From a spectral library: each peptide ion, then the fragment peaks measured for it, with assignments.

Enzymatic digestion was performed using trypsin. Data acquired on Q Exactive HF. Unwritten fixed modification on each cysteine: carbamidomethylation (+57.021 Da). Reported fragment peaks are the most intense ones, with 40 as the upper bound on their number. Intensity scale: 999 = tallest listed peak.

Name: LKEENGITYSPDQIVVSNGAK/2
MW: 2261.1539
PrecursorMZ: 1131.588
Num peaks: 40
204.087 184
242.187 219 b2
371.231 207 b3
389.215 107 y4
454.233 61 internal PDQI
476.246 632 y5
575.316 583 y6
614.319 82 b5
654.315 62 b6-NH3
671.339 106 b6
674.384 413 y7
756.416 67
767.395 178 b7-NH3
784.421 368 b7
871.449 63
915.531 226 y9
1016.504 106
1034.522 170
1110.576 87 y11-NH3
1114.075 69
1117.553 101 b10-H2O
1122.588 295 p-H2O++
1123.563 371
1127.606 999 y11
1129.584 66
1135.569 241 b10
1173.576 101
1228.654 576
1347.648 65 b12
1391.713 313
1461.742 62 y14-NH3
1478.749 984 y14
1480.774 167
1648.861 217 y16
1687.876 72 b15
1688.839 62
1762.883 77 y17
1763.903 196
1786.930 164 b16
1891.939 71 y18
Confidence in the match: 0.99

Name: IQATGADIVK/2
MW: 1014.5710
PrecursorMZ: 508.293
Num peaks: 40
72.081 139 immonium V
84.045 40 immonium Q-NH3
84.081 85 immonium K-NH3
86.097 999 immonium L/I
88.040 44 immonium D
101.071 74 immonium Q
110.072 50
120.081 101
129.102 212 y1-H2O
130.086 51 y1-NH3
131.118 193
136.075 60
143.118 36
147.113 110 y1
157.133 38
175.118 62
185.165 312 internal IV-CO
187.144 43
200.139 73
213.160 148 internal IV
221.128 152
225.123 98 b2-NH3
240.134 39
242.150 199 b2
246.181 41 y2
313.186 32 b3
359.265 37 y3
402.733 41
429.246 53
442.746 115 y9-H2O++
448.256 146
452.269 74
576.352 55
602.350 63 y6
670.352 35
703.400 89 y7
705.394 69
774.435 292 y8
804.461 198
885.457 65
Confidence in the match: 0.99

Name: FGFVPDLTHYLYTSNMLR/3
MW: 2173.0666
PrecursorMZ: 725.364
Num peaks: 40
159.091 84
169.134 125 internal VP-CO
175.119 160 y1
177.102 125 a2
197.129 78 internal VP
205.097 379 b2
213.087 183 internal PD
219.149 247
307.145 142
326.170 109 internal PDL
348.154 141
352.165 671 b3
361.190 89 y6++
423.238 168
427.218 91 internal PDLT
536.281 100
564.280 150 internal PDLTH
620.316 108 y5
649.321 162 y10++
663.384 73
699.342 76
721.364 197 y6
727.341 186 internal PDLTHY
756.385 124 y12++
776.467 130
796.445 75
812.505 336
814.396 73
840.426 112
853.925 96
854.445 93
862.427 999 y14++
884.428 356 y7
911.958 141 y15++
989.573 119
997.512 463 y8
1160.579 534 y9
1254.742 120
1297.639 253 y10
1398.668 104 y11
Confidence in the match: 0.99

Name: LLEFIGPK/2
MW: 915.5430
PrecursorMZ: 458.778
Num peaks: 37
70.066 70 immonium P
72.082 70
82.105 24
84.045 17 immonium E-H2O
84.081 47 immonium K-NH3
86.097 999 immonium L/I
110.071 24
120.081 166 immonium F
129.102 70 y1-H2O
130.086 28 y1-NH3
136.076 93
143.118 16
147.113 50 y1
159.092 26
175.119 64
185.165 19
199.180 418 a2
215.139 23 internal LE-CO
226.155 21 y2-H2O
227.176 99 b2
233.164 61
239.095 19
243.132 15 internal LE
244.165 77 y2
247.144 16
265.182 17
277.119 21 internal EF
283.178 15 y3-H2O
301.187 167 y3
414.271 57 y4
480.285 27
558.331 108
561.340 78 y5
631.866 37
672.368 35 y6-H2O
690.381 326 y6
803.469 95 y7
Confidence in the match: 0.99

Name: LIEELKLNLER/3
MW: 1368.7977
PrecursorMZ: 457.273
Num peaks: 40
101.071 60
102.056 103 immonium E
120.081 334
129.102 721
130.065 57
130.086 85
136.076 150
147.112 146
159.113 102
175.119 262 y1
185.165 168
187.144 105
197.128 77
199.180 999 a2
200.140 61
201.123 78
213.160 84
215.139 112
227.175 211 b2
231.096 93 internal EE-CO
241.081 67 internal EE-H2O
242.186 87 internal LK
243.131 103
259.093 178 internal EE
288.202 62
372.174 63 internal IEE
386.737 149 y6++
443.279 194 y7++
498.796 138 y8-H2O++
507.800 94 y8++
531.287 292 y4
563.317 435 y9-H2O++
572.322 413 y9++
604.344 116
628.867 128 y10++
644.372 542 y5
675.377 82
688.399 75
772.468 266 y6
885.549 137 y7
Confidence in the match: 0.99